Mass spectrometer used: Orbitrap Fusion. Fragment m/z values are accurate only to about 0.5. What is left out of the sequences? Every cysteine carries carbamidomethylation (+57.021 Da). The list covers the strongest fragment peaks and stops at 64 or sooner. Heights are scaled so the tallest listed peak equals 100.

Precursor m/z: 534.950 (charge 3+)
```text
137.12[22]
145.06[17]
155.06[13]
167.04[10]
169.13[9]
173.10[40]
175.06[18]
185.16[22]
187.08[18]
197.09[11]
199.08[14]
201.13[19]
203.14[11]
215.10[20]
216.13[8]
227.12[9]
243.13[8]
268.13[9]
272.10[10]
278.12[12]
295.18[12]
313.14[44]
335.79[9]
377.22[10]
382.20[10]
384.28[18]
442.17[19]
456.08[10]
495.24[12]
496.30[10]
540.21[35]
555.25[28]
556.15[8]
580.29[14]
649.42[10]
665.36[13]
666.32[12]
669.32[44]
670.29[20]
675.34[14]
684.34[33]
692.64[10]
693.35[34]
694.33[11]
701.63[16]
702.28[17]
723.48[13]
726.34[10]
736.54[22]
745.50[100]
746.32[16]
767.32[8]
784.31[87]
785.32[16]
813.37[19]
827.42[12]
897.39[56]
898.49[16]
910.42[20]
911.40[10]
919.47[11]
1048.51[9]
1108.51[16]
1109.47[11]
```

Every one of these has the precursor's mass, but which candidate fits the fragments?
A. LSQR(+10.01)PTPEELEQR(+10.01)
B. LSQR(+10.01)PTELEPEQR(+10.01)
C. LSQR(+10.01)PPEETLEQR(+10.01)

Option A, LSQR(+10.01)PTPEELEQR(+10.01).

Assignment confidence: 99%
Annotated peaks: 173.10 a2+, 185.16 y1+, 201.13 b2+, 278.12 y4++, 295.18 y2-H2O+, 313.14 y2+, 442.17 y3+, 495.24 b4+, 555.25 y4+, 556.15 y4+ M+1, 675.34 b6-H2O+, 684.34 y5+, 693.35 b6+, 694.33 b6+ M+1, 745.50 y12++, 813.37 y6+, 910.42 y7+, 911.40 y7+ M+1, 919.47 b8+, 1048.51 b9+, 1108.51 y9+, 1109.47 y9+ M+1